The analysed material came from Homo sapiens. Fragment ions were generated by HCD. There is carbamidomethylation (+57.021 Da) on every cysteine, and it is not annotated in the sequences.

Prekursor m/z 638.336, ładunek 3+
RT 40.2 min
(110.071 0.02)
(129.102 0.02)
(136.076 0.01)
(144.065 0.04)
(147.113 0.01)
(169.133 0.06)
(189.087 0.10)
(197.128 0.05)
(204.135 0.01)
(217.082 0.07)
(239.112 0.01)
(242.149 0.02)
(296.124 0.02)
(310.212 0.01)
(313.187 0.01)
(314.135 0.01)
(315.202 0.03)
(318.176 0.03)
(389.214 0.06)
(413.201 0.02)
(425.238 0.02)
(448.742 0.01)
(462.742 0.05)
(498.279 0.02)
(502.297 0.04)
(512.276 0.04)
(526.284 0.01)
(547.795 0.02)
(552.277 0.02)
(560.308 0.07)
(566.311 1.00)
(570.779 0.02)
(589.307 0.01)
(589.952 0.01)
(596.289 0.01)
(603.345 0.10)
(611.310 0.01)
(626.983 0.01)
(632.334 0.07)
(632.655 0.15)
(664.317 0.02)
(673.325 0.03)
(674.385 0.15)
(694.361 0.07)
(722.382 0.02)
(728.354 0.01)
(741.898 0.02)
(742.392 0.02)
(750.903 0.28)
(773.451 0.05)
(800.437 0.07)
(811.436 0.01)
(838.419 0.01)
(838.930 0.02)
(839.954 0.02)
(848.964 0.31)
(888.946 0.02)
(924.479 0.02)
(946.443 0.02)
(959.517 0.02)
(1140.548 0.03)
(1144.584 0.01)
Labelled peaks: 147.113: y1 +K, 204.135: y2 +G, 318.176: y3 +N, 389.214: y4 +A, 502.297: y5 +I, 603.345: y6 +T, 674.385: y7 +A, 773.451: y8 +V, 959.517: y10 +GE, 1144.584: y12 +GQ, 694.361: y14++ +DK, 750.903: y15++ +L, 800.437: y16++ +V, 848.964: y17++ +P, 566.311: y17+++, 217.082: b2 +DT, 314.135: b3 +P, 413.201: b4 +V, 526.284: b5 +L, 1140.548: b11, 570.779: b11++, 129.102: y1-H2O, 741.898: y15-H2O++, 742.392: y15-NH3++, 839.954: y17-H2O++, 296.124: b3-H2O, 611.310: b12-H2O++, 189.087: a2, 632.334: precursor-H2O+++, 632.655: precursor-NH3+++, 169.133: int(PV-CO), 197.128: int(PV), 310.212: int(PVL), 425.238: int(PVLD)
Interpretation: DTPVLDKGQGEVATIANGK [confident]
Calculated monoisotopic mass: 1911.9902 Da
Source protein: C-Jun-amino-terminal kinase-interacting protein 3 (MAPK8IP3, Q9UPT6)
Position in protein: 867-885
Species: Homo sapiens
Precursor neutral mass: 1911.986 Da